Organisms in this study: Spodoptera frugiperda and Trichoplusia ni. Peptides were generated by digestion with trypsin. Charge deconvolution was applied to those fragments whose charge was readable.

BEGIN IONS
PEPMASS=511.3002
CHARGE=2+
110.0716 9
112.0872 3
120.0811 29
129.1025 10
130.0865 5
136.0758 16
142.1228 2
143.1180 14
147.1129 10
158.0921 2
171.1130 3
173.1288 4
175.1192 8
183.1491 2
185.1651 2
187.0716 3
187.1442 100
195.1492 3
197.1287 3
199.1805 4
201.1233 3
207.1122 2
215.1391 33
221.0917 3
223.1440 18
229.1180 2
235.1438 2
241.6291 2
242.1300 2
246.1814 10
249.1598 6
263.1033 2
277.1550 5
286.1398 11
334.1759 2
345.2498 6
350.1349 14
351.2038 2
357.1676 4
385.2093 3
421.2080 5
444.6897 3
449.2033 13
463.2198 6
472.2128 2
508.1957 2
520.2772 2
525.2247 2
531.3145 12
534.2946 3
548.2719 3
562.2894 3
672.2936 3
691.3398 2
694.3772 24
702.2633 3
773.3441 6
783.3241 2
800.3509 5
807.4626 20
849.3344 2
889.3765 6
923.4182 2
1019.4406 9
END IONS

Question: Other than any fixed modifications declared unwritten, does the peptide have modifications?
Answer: No, nothing to report.

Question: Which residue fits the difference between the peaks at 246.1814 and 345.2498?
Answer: Taking the difference yields 99.0684, in agreement with valine (V), residue mass 99.0684.

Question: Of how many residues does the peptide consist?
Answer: Length: 9 residues.

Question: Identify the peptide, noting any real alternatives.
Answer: TLIYGEVVK
Estimated confidence: confident, 99%
Could also be: none

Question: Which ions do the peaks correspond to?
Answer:
187.1442,a2
215.1391,b2
694.3772,y6
807.4626,y7
136.0758,immonium Y
350.1349,int. YGE
449.2033,int. YGEV
531.3145,y5
286.1398,int. GEV
147.1129,y1
129.1025,y1-18
246.1814,y2
345.2498,y3
249.1598,int. IY-28
463.2198,int. IYGE
130.0865,y1-17
277.1550,int. IY
221.0917,int. YG
201.1233,int. EV-28
385.2093,int. GEVV
187.0716,int. GE
197.1287,b2-18
229.1180,int. EV
334.1759,int. IYG

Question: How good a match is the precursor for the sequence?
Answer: The calculated value is m/z 511.3001, and the resulting error is +0.3 ppm.

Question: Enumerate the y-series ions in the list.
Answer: y1, y2, y3, y5, y6 and y7.